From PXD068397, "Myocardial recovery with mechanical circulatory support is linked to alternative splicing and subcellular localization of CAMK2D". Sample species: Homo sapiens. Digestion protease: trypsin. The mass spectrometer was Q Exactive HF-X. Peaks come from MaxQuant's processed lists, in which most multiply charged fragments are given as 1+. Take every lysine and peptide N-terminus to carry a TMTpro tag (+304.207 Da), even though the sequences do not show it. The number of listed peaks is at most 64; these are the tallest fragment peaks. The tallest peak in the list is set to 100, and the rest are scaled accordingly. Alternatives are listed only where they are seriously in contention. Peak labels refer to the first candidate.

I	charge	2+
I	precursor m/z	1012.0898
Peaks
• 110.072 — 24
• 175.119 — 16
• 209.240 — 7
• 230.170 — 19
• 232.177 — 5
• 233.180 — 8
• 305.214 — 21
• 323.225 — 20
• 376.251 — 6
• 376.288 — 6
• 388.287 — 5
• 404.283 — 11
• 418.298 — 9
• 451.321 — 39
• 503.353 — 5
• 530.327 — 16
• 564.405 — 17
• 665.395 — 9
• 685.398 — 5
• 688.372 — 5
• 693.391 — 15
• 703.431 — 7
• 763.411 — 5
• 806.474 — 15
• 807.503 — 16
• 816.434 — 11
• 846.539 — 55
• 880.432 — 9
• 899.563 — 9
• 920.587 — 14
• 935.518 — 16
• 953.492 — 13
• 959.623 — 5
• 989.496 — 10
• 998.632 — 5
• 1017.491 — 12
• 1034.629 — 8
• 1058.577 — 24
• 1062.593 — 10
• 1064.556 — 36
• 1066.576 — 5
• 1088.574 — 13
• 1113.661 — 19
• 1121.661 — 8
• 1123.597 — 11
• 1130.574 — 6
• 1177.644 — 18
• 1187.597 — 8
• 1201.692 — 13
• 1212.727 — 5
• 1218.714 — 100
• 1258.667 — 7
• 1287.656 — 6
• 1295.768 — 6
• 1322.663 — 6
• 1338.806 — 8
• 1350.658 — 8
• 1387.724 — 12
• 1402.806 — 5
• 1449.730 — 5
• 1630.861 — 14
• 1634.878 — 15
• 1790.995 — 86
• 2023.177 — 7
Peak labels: 451.32 [y1 +K] | 564.41 [y2 +L] | 846.54 [y5 +PGQ] | 959.62 [y6 +L] | 530.33 [b2 +PQ] | 693.39 [b3 +Y] | 806.47 [b4 +L] | 935.52 [b5 +E] | 1064.56 [b6 +E] | 1177.64 [b7 +L] | 665.40 [a3] | 2023.18 [parent] | 305.21 [tag ion]
Sequence: PQYLEELPGQLK (99%)
PTMs: only the fixed ones
Calculated mass: 2022.1647 Da
Precursor error: +0.2 ppm
Matched intensity: 29%
Source protein: Glutathione S-transferase Mu 3 (GSTM3, P21266)
Position in protein: 129-140
Precursor neutral mass: 2022.165 Da
Residues the ladder does not order: P1-Q2, P8-Q10